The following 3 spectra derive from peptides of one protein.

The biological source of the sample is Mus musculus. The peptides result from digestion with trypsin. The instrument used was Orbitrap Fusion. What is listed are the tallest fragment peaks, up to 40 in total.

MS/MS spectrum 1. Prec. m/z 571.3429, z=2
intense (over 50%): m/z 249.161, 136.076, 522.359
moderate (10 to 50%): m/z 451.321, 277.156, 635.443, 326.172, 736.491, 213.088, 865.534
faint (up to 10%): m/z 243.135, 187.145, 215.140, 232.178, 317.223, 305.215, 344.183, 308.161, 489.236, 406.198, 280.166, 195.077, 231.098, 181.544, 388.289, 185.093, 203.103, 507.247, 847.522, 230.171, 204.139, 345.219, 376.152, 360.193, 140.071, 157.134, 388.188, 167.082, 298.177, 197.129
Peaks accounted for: a2 at 249.161; Y immonium at 136.076; y2 at 522.359; y1 at 451.321; b2 at 277.156; y3 at 635.443; IET-H2O internal at 326.172; y4 at 736.491; ET-H2O internal at 213.088; y5 at 865.534; IE internal at 243.135; TL-CO internal at 187.145; TL internal at 215.140; intact tag at 305.215; IET internal at 344.183; b4-H2O at 489.236; b3 at 406.198; ET internal at 231.098; ET-CO internal at 203.103; b4 at 507.247; y5-H2O at 847.522; b3-H2O at 388.188; TL-H2O internal at 197.129
Potential peptides:
1) YIETLAK(tmtpro) - 98%

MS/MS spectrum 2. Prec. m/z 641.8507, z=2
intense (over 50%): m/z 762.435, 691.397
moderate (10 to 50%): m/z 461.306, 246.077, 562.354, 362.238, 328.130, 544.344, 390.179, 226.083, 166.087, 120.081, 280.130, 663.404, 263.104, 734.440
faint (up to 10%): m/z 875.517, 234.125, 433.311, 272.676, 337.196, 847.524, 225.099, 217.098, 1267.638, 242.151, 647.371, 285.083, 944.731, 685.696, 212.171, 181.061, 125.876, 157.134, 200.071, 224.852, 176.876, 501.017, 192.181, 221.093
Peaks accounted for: b5 at 762.435; b4 at 691.397; b2 at 461.306; b3 at 562.354; b1 at 362.238; b3-H2O at 544.344; y3-H2O at 390.179; y1 at 166.087; F immonium at 120.081; y2 at 280.130; a4 at 663.404; y2-NH3 at 263.104; a5 at 734.440; b6 at 875.517; a2 at 433.311; a6 at 847.524; IQ internal at 242.151
Potential peptides:
1) (tmtpro)-GVTEAIQNF - 99%

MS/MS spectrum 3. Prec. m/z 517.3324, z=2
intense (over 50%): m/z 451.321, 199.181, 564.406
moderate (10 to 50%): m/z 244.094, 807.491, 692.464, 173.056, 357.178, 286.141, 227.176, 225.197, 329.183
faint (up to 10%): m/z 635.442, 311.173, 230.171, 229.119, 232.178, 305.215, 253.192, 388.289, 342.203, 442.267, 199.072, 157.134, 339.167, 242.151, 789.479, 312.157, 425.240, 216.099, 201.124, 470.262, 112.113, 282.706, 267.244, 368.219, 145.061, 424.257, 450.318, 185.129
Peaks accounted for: y1 at 451.321; a2 at 199.181; y2 at 564.406; DGA internal at 244.094; y5 at 807.491; y4 at 692.464; DG internal at 173.056; LDGA internal at 357.178; LDG internal at 286.141; b2 at 227.176; y3 at 635.442; LD internal at 229.119; intact tag at 305.215; b3 at 342.203; a5 at 442.267; AL-CO internal at 157.134; GAL internal at 242.151; y5-H2O at 789.479; LD-CO internal at 201.124; b5 at 470.262; DG-CO internal at 145.061; AL internal at 185.129
Potential peptides:
1) LLDGALK(tmtpro) - 98%

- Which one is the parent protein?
  CLIP-associating protein 2 (Clasp2, Q8BRT1).

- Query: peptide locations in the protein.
  LLDGALK (142-148), YIETLAK (791-797), GVTEAIQNF (935-943).

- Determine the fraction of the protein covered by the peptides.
  23 out of 1286 residues (2%).